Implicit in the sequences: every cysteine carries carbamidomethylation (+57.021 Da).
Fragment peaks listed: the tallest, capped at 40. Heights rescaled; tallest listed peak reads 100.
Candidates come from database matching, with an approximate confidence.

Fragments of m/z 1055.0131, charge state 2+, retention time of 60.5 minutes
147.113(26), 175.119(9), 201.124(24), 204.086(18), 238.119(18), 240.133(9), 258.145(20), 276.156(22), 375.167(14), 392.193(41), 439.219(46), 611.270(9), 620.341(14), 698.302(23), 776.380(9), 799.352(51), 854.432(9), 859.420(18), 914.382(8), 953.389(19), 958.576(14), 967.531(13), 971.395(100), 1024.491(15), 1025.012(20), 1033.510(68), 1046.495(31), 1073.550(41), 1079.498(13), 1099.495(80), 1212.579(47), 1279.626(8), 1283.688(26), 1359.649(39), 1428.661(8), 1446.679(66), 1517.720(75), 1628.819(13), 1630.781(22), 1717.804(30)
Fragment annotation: y1 +K (147.113) | y2 +E (276.156) | y3 +Y (439.219) | y5 +GD (611.270) | y6 +S (698.302) | y7 +T (799.352) | y8 +D (914.382) | y9 +G (971.395) | y10 +K (1099.495) | y11 +I (1212.579) | y12 +F (1359.649) | y13 +S (1446.679) | y14 +A (1517.720) | y15 +L (1630.781) | y16^2+ +S (859.420) | b3 +YGK[Carbamyl] (392.193) | y2-H2O (258.145) | y9-H2O (953.389) | y13-H2O (1428.661) | b3-NH3 (375.167) | prec-NH3^2+ (1046.495) | int. SL (201.124)
Leading candidate: YGK[Carbamyl]SLASFIKGDTSGDYEK [fairly high, 90%]
Elemental formula: C93H141N23O33
Precursor error: +2.6 ppm
Intensity explained: 69%
Cleavages seen: 15 of 18
Protein: Annexin (DPMN_098065, A0A9D4R6A9)
Position in protein: 301-319
Taxon: Dreissena polymorpha

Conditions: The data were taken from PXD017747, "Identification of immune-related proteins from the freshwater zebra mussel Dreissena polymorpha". Species: Dreissena polymorpha. The protease here was trypsin. Acquired on Q Exactive HF.